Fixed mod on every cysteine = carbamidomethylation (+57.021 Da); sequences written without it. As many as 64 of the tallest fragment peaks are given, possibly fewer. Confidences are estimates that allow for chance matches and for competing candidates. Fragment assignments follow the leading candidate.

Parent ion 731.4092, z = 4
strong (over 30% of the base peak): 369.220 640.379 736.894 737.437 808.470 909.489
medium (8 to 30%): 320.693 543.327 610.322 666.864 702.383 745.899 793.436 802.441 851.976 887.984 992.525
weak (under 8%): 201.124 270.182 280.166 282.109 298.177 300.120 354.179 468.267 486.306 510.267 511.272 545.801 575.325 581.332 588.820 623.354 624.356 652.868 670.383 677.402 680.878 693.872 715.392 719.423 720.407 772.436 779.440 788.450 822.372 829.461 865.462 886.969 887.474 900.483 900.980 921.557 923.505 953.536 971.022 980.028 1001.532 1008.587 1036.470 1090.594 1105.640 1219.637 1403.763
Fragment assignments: y4 = 486.306; y5 +G = 543.327; y6 +P = 640.379; y6(2+) = 320.693; y7 +P = 737.437; y7(2+) = 369.220; y8 +A = 808.470; y9 +I = 921.557; y10 +S = 1008.587; y11 +P = 1105.640; b5 = 670.383; b8 +PSV = 953.536; b9 +H = 1090.594; b9(2+) = 545.801; b10 +E = 1219.637; b10(2+) = 610.322; b11(2+) +L = 666.864; b12 +A = 1403.763; b12(2+) = 702.383; b13(2+) +S = 745.899; b14(2+) +L = 802.441; b15(2+) +V = 851.976; b16(2+) +D = 909.489; b18(2+) +PS = 1001.532; y6-NH3 = 623.354; y7-H2O = 719.423; y7-NH3 = 720.407; b8-H2O(2+) = 468.267; b12-NH3(2+) = 693.872; b13-H2O(2+) = 736.894; b14-H2O(2+) = 793.436; b16-H2O(2+) = 900.483; b16-NH3(2+) = 900.980; b18-H2O(2+) = 992.525; internal-SL = 201.124; internal-PSI-H2O = 280.166; internal-DPS-H2O = 282.109; internal-PSI = 298.177; internal-DPS = 300.120
First choice: K(+43.01)GWRVPSVHELASLVDPSIAPPGPTLR - more likely than not or (+43.01)-KGWRVPSVHELASLVDPSIAPPGPTLR - less likely
Positional isomers that this scan does not fully resolve.
Measured neutral mass: 2921.608 Da

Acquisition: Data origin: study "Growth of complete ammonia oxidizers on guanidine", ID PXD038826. This sample is of Candidatus Nitrospira inopinata origin. Protease for the digest: trypsin. The measurements used Q Exactive HF as the mass spectrometer and HCD for fragmentation.